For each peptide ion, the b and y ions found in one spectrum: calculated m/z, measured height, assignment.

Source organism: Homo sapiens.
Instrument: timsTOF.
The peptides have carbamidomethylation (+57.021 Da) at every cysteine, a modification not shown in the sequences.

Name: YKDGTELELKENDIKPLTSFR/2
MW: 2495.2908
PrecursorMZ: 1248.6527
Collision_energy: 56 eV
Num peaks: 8
407.193 57 b3
510.267 100 y4
720.404 52 y6
807.388 22 b7
848.499 12 y7
936.431 24 b8
961.583 95 y8
1177.610 11 b10

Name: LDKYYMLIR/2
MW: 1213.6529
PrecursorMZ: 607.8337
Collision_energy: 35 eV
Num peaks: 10
288.203 86 y2
401.287 63 y3
520.277 88 b4
532.328 55 y4
683.340 46 b5
695.391 65 y5
814.380 7 b6
858.454 100 y6
986.549 39 y7
1101.576 36 y8

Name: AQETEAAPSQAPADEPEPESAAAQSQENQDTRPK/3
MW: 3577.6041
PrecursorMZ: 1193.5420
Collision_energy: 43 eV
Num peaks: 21
329.146 37 b3
559.236 52 b5
601.792 61 y10 2+
630.273 77 b6
665.821 94 y11 2+
701.310 100 b7
701.339 56 y12 2+
736.858 46 y13 2+
772.377 54 y14 2+
798.363 59 b8
885.395 67 b9
1084.491 64 b11
1106.509 44 y20 2+
1164.023 40 y21 2+
1248.068 68 y23 2+
1252.580 7 b13
1283.586 90 y24 2+
1347.615 30 y25 2+
1439.658 21 y27 2+
1475.177 46 y28 2+
1496.650 21 b15

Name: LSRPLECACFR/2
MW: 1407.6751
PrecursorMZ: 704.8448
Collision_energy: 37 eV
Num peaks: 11
357.224 100 b3
454.277 23 b4
553.255 32 y4
567.361 35 b5
696.404 32 b6
713.286 49 y5
842.328 31 y6
856.435 27 b7
927.472 28 b8
1052.465 32 y8
1208.566 25 y9

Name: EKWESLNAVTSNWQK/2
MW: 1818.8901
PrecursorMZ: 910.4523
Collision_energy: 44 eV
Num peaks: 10
444.224 66 b3
575.294 73 y4
763.373 51 y6
862.442 100 y7
887.426 65 b7
933.479 58 y8
1047.522 60 y9
1057.531 51 b9
1247.638 55 y11
1376.680 37 y12

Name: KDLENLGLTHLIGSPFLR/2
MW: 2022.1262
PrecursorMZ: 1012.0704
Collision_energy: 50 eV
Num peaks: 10
619.356 16 y5
676.378 87 y6
713.383 77 b6
789.462 46 y7
883.488 36 b8
902.546 75 y8
1039.605 64 y9
1140.652 32 y10
1253.736 59 y11
1310.758 100 y12

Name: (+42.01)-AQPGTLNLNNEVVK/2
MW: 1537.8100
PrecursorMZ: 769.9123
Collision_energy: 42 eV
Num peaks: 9
246.181 51 y2
588.335 53 y5
702.378 44 y6
815.462 6 y7
837.446 38 b8
929.505 33 y8
1042.589 44 y9
1200.658 100 y11
1297.711 35 y12

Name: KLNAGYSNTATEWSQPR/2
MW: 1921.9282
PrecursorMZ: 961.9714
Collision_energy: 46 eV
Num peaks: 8
272.172 74 y2
647.351 20 b6
673.342 100 y5
734.383 53 b7
802.384 31 y6
903.432 45 y7
974.469 10 y8
1075.517 51 y9

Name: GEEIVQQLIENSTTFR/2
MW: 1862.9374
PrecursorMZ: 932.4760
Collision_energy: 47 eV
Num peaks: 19
316.114 81 b3
322.187 79 y2
423.235 39 y3
429.198 100 b4
524.283 51 y4
528.266 50 b5
611.315 89 y5
656.325 44 b6
725.358 68 y6
784.384 29 b7
854.400 82 y7
897.468 48 b8
967.484 56 y8
1010.552 15 b9
1080.568 53 y9
1208.627 41 y10
1336.686 43 y11
1435.754 19 y12
1548.838 27 y13

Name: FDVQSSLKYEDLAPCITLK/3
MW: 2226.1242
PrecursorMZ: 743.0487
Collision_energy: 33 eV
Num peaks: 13
263.103 48 b2
361.245 30 y3
490.230 100 b4
656.806 61 b11 2+
731.412 28 y6
748.867 16 b13 2+
802.449 6 y7
869.458 48 y15 2+
905.473 42 b8
915.533 53 y8
983.022 64 y17 2+
1041.017 51 b18 2+
1322.666 38 y11

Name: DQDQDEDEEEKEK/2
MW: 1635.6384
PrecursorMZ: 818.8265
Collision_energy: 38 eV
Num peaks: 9
244.093 56 b2
359.120 92 b3
533.293 60 y4
731.248 37 b6
791.378 40 y6
1035.448 67 y8
1150.475 63 y9
1233.403 100 b10
1393.560 28 y11

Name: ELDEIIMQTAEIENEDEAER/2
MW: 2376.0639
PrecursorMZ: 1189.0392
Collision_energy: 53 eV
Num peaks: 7
487.203 29 b4
504.241 43 y4
600.288 100 b5
619.268 40 y5
713.372 82 b6
862.354 43 y7
991.396 47 y8